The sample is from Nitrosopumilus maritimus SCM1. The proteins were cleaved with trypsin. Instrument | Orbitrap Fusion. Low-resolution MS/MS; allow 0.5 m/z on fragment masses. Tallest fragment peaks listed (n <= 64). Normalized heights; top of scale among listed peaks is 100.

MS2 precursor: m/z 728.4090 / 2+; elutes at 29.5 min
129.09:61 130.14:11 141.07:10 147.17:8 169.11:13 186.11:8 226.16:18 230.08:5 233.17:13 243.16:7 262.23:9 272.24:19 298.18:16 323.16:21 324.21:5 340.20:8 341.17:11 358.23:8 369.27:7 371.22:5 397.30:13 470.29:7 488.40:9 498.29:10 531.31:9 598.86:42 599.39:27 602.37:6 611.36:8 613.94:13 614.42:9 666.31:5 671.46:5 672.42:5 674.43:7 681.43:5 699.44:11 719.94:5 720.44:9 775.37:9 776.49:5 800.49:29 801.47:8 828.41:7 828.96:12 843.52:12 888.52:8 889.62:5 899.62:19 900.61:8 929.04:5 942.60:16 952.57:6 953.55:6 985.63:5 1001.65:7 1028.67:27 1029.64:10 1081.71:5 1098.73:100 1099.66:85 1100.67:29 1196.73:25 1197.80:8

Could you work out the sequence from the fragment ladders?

The precursor is at m/z 728.4090, its charge is 2+, and its neutral mass is 1454.803 Da.

Take water plus a proton (19.018) as the start and read the y series from the C-terminus:
y1 147.17: +128.15 = K/Q
y2 262.23: +115.06 = D
y4 488.40: +226.17 = a gap that could be E + P, or L/I + L/I
y ion 674.43: +186.03 = a gap that could be W, or A + D, or E + G, or S + V
y ion 775.37: +100.94 = T
y ion 888.52: +113.15 = L/I
y ion 1001.65: +113.13 = L/I
y ion 1098.73: +97.08 = P
Going from the last y ion to the whole peptide (MH+): 357.08 = an unresolved gap

Reading the b ions from the N-terminus, with a proton (1.007) as the start:
b2 230.08: +229.07 = a gap that could be D + N, or K/Q + T
b ion 681.43: +451.35 = an unresolved gap

Across the two ladders, b 230.08 to the complement of y 1098.73: 128.01 = K/Q

Reading, N- to C-terminus: {229.07}(K/Q)PLLT{186.03}{226.17}D(K/Q) (unresolved stretches are given as masses). Mass does not tell L from I, so L stands for either.

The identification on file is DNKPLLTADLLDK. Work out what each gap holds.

DN weighs 229.070, for the gap of 229.07.
AD weighs 186.064, for the gap of 186.03.
LL weighs 226.168, for the gap of 226.17.
Its calculated mass is 1454.798 Da, and the precursor gives 1454.803.

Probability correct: 99%
Fragment annotation:
y1-H2O 129.09
y1 147.17
b2 230.08
y2 262.23
b3-H2O 340.20
b3-NH3 341.17
y4-H2O 470.29
y4 488.40
y11(2+) 613.94
y6 674.43
b6 681.43
y7 775.37
y7 M+1 776.49
y8 888.52
y8 M+1 889.62
y9 1001.65
y10 1098.73
y10 M+1 1099.66